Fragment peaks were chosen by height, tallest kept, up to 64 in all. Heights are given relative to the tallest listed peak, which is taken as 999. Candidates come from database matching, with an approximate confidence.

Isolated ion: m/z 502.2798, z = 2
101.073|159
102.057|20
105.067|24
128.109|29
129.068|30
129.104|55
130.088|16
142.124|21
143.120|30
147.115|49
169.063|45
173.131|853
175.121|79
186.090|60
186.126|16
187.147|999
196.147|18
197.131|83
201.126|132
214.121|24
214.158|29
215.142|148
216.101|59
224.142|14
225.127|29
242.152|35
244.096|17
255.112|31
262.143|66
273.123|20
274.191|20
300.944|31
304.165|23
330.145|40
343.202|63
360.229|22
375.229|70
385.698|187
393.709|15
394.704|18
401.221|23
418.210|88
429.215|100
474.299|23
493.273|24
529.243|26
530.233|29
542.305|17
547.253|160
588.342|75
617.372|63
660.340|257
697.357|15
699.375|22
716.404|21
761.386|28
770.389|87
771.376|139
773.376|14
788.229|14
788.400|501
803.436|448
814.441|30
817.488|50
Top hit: SISQNVIDK
Match probability: 0.99
Calculated mass: 1002.5346 Da
Precursor error: +10.4 ppm
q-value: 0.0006
Source protein: Ribokinase (rbsK, A0AAW9K6Q3)
Location: 168-176
Species: Carnobacterium maltaromaticum
Order not fixed by the main ion series: S1-I2
Matched peaks:
mz,ion
101.073,imm(Q)
129.104,y1-H2O
130.088,y1-NH3
147.115,y1
173.131,a2
201.126,b2
262.143,y2
330.145,internal-SQN
375.229,y3
393.709,y7-NH3++
429.215,internal-SQNV
474.299,y4
493.273,parent-H2O++
588.342,y5
699.375,y6-NH3
716.404,y6
803.436,y7
Probable second peptide in the scan: GQSIGTVNVK (2+), giving b2 186.090, b3 273.123, y3 360.229, y6 617.372, y8 817.488

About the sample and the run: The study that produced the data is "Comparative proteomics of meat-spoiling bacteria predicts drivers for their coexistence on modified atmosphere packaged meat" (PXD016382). Conditions of this sample: material: bacterial cells; medium: meat simulation medium; time: exponential growth phase. Digestion enzyme: trypsin. Measured on Q Exactive HF-X (HCD).